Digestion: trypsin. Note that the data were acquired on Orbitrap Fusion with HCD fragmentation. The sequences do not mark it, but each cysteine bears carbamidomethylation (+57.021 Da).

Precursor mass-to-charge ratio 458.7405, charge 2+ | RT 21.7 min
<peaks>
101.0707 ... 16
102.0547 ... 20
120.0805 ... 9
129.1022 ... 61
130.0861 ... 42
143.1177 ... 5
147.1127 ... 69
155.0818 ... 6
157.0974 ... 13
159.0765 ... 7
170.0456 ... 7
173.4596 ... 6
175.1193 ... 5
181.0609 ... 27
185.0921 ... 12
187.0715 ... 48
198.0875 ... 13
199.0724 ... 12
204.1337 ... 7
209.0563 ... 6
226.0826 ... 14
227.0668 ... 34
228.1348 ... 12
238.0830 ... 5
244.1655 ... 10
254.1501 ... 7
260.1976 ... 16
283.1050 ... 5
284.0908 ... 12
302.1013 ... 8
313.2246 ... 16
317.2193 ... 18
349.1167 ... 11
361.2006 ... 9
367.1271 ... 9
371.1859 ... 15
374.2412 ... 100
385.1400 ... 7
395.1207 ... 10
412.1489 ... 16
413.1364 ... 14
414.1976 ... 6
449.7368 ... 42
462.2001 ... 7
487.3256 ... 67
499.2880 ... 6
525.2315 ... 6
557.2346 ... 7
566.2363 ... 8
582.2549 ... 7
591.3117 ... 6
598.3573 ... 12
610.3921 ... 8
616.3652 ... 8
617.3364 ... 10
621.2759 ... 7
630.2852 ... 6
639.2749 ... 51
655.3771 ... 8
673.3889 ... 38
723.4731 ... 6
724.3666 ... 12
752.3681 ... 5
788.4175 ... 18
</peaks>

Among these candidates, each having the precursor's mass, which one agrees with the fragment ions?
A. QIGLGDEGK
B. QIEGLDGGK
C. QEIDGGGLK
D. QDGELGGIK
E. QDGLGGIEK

Chosen: D (QDGELGGIK).

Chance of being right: 99%
Fragment assignments:
101.0707 a1
102.0547 imm E
129.1022 y1-H2O
130.0861 y1-NH3
147.1127 y1
159.0765 GE-CO internal
187.0715 GE internal
226.0826 b2-H2O
227.0668 b2-NH3
228.1348 LGG internal
244.1655 y5++
260.1976 y2
283.1050 b3-H2O
284.0908 b3-NH3
302.1013 DGE internal
317.2193 y3
374.2412 y4
412.1489 b4-H2O
449.7368 p-H2O++
487.3256 y5
525.2315 b5-H2O
582.2549 b6-H2O
598.3573 y6-H2O
616.3652 y6
639.2749 b7-H2O
655.3771 y7-H2O
673.3889 y7
788.4175 y8